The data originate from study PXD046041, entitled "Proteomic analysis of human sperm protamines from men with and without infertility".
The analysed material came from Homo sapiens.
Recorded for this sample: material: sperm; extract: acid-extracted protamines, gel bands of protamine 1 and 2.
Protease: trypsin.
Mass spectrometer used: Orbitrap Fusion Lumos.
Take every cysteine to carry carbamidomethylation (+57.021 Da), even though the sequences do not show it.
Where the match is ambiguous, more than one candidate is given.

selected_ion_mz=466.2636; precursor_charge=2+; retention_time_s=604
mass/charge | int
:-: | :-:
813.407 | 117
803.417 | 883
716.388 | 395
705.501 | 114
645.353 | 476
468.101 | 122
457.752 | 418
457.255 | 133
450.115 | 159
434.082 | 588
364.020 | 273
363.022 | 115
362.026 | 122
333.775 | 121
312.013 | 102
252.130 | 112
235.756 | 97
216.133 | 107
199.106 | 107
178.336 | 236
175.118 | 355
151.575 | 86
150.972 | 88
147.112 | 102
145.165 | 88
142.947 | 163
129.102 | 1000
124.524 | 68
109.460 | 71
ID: KSAPSTGGVK
Certainty: likely, 80%
Observed mass: 930.513 Da
Ion assignments:
| m/z | ion |
|---|---|
| 129.102 | y1-H2O |
| 147.112 | y1 |
| 199.106 | b2-NH3 |
| 216.133 | b2 |
| 457.255 | precursor-H2O^2 |
| 645.353 | y7 |
| 716.388 | y8 |
| 803.417 | y9 |